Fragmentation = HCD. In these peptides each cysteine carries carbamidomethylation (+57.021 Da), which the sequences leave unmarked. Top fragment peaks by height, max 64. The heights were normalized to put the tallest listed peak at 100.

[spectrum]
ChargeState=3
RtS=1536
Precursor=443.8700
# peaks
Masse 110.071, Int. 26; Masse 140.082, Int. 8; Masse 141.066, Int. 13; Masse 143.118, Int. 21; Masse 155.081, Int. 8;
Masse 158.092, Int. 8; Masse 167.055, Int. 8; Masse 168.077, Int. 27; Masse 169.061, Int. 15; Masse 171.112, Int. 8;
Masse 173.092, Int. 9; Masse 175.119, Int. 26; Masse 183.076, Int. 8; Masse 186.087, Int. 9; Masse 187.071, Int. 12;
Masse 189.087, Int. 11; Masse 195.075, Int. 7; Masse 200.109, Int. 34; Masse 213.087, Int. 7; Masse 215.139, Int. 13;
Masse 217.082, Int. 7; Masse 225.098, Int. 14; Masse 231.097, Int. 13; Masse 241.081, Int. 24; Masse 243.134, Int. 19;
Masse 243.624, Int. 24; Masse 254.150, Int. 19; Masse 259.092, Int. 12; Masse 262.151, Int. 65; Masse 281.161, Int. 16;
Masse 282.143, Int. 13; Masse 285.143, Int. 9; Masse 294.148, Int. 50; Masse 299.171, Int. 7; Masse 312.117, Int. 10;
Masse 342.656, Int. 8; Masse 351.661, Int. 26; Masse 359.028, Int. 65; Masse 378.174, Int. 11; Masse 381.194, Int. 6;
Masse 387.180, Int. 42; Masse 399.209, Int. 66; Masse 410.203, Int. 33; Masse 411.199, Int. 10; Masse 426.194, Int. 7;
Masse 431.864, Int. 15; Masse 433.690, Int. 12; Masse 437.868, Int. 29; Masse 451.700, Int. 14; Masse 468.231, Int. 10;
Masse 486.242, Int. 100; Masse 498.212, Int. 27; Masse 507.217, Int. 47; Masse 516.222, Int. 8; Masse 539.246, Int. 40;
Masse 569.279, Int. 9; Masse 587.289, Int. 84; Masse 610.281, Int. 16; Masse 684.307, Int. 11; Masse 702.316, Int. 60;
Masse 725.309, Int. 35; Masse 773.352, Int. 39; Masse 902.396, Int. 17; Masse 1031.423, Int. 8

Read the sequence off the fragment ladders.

Charge 3+ and m/z 443.8700 put the neutral mass of the precursor at 1328.588 Da.

Beginning at water plus a proton (19.018), read the y ions from the C-terminus:
y1 175.119: +156.101 = R
y2 262.151: +87.032 = S
y3 399.209: +137.058 = H
y4 486.242: +87.033 = S
y5 587.289: +101.047 = T
y6 702.316: +115.027 = D
y7 773.352: +71.036 = A
y8 902.396: +129.044 = E
Remainder from the last y ion to MH+: 427.20 = a gap, not read here

The b series goes from the N-terminus, and its starting value is a proton (1.007):
b2 186.087: +185.080 = possibly A + N, or G + Q
b3 299.171: +113.084 = L/I

b 299.171 plus y 902.396 differs from the neutral mass plus two protons by 129.04 = E

These singly charged ions give only part of the sequence: [gap 185.080]LEEADTSHSR. Leu and Ile weigh the same, so both are written L.

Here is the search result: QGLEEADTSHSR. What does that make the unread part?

185.080: QG, 185.080 by calculation
Calculated mass 1328.596 Da; observed 1328.588 Da.

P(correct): 90%
Assigned peaks:
y1: 175.119
y2: 262.151
y3: 399.209
y3(2+): 200.109
y4: 486.242
y4(2+): 243.624
y5: 587.289
y5(2+): 294.148
y6: 702.316
y6(2+): 351.661
y7: 773.352
y7(2+): 387.180
y8: 902.396
y8(2+): 451.700
y9(2+): 516.222
b2: 186.087
b3: 299.171
y4-18: 468.231
y5-18: 569.279
y5-18(2+): 285.143
y6-18: 684.307
y6-18(2+): 342.656
y7-18(2+): 378.174
y9-18(2+): 507.217
b2-18: 168.077
b2-17: 169.061
b3-18: 281.161
b3-17: 282.143
b4-18: 410.203
b5-18: 539.246
b6-18: 610.281
b7-18: 725.309
a2: 158.092
parent-18(3+): 437.868
internal GL-28: 143.118
internal GL: 171.112
internal AD: 187.071
internal TS: 189.087
internal LE-28: 215.139
internal DT: 217.082
internal SH: 225.098
internal EE-28: 231.097
internal EE-18: 241.081
internal LE: 243.134
internal EE: 259.092
imm(H): 110.071